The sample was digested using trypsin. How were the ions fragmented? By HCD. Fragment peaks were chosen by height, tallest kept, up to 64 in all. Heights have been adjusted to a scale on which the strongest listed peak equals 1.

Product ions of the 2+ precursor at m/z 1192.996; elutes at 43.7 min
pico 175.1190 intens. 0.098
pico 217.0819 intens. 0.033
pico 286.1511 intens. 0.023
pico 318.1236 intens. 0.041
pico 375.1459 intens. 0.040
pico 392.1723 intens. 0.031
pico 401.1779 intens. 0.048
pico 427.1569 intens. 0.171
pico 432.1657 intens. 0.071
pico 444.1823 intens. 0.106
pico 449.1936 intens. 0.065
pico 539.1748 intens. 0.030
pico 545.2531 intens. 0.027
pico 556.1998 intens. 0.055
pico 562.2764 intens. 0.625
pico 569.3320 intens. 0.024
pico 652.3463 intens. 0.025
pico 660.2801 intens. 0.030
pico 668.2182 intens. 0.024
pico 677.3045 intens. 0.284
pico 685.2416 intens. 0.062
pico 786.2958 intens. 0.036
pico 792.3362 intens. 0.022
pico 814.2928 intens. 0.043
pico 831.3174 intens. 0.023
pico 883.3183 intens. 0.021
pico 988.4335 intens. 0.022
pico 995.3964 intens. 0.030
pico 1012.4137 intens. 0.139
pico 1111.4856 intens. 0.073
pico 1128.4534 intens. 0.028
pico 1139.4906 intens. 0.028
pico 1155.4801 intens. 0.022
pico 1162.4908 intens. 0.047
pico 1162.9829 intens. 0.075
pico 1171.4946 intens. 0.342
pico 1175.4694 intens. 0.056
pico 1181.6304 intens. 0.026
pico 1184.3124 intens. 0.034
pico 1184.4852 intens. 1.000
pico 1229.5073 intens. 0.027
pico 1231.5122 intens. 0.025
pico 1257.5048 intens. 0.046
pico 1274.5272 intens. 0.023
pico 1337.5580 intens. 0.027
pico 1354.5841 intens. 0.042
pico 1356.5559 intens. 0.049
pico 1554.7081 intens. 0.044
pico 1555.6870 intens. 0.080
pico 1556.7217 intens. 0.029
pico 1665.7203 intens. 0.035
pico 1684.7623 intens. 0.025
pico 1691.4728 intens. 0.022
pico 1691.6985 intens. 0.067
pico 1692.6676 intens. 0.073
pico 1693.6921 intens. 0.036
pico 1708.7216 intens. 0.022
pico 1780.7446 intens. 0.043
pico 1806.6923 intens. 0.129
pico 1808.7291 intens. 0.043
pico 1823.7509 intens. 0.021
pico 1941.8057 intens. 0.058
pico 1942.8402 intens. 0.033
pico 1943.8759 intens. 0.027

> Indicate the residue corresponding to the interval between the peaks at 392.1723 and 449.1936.
Taking the difference yields 57.0213, in agreement with glycine (G), residue mass 57.0215.

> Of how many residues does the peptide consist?
The peptide has 20 residues.

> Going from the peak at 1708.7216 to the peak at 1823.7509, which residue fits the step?
The residue matching the gap of 115.0293 is aspartate (D), residue mass 115.0269.

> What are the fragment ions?
p-NH3^2+ 1184.4852, y5 562.2764, y6 677.3045, b3-NH3 427.1569, y9 1012.4137, b15-NH3 1806.6923, b3 444.1823, y1 175.1190, y10 1111.4856, y4-NH3 432.1657, b14-NH3 1691.6985, y4 449.1936, b5-NH3 685.2416, y17 1941.8057, b4-NH3 556.1998, b11-NH3 1356.5559, b10-NH3 1257.5048, y14 1554.7081, b6-NH3 814.2928, y12 1354.5841, y2-NH3 318.1236, y3-NH3 375.1459, y15-H2O 1665.7203, int(ES) 217.0819, y3 392.1723, y6-NH3 660.2801, y9-NH3 995.3964, b9-NH3 1128.4534, y12-NH3 1337.5580, y5-NH3 545.2531, b10 1274.5272, b6 831.3174, y7 792.3362, b14 1708.7216, b15 1823.7509

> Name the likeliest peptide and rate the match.
[Carbamyl]-REDEEESLNEVGYDDIGGC[Carbamidomethyl]R - very strong, 99%